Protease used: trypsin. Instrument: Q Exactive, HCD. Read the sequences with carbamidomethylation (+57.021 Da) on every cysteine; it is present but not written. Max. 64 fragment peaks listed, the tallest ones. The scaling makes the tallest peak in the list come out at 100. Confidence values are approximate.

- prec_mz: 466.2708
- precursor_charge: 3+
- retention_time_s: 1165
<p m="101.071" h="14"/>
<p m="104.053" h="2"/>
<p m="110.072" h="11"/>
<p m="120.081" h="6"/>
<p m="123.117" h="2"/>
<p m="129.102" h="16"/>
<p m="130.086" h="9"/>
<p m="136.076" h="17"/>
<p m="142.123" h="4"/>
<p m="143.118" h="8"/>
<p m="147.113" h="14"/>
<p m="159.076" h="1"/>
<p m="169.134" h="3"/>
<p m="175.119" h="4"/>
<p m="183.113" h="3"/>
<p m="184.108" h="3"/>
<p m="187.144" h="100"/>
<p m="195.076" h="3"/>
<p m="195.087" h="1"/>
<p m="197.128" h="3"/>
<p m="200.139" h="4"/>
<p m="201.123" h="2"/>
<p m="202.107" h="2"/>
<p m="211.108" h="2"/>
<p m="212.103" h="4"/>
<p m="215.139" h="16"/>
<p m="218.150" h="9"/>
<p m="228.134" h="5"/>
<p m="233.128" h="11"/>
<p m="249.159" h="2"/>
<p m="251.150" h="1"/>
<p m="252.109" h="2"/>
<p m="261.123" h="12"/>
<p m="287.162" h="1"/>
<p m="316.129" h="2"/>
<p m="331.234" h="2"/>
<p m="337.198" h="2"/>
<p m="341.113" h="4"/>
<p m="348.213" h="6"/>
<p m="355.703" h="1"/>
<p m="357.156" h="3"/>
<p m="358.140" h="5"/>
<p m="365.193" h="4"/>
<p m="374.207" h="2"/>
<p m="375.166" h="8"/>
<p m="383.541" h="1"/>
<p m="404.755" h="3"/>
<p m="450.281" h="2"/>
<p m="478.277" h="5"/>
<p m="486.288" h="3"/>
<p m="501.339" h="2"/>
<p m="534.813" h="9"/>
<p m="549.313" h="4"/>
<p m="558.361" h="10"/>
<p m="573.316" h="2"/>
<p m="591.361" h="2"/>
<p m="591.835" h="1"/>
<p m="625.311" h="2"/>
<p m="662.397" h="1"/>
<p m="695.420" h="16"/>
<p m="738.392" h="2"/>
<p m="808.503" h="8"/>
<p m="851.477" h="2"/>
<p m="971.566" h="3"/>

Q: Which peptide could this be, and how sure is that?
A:
- TLNPYIHGGLLAK, 0.99

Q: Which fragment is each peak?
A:
110.07  H immonium
129.10  y1-H2O
130.09  y1-NH3
136.08  Y immonium
147.11  y1
184.11  int(NP-CO)
187.14  a2
195.09  int(HG)
197.13  b2-H2O
200.14  y2-H2O
201.12  y2-NH3
212.10  int(NP)
215.14  b2
218.15  y2
228.13  int(LN)
233.13  int(PY-CO)
251.15  int(IH)
252.11  int(HGG)
261.12  int(PY)
331.23  y3
348.21  y7++
365.19  int(IHGG)
374.21  int(PYI)
375.17  int(NPY)
404.76  y8++
486.29  y9++
501.34  y5
534.81  y10++
558.36  y6
591.84  y11++
625.31  int(PYIHGG)
695.42  y7
808.50  y8
971.57  y9

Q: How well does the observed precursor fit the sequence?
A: Since the calculated m/z is 466.2698, the error works out to +2.2 ppm.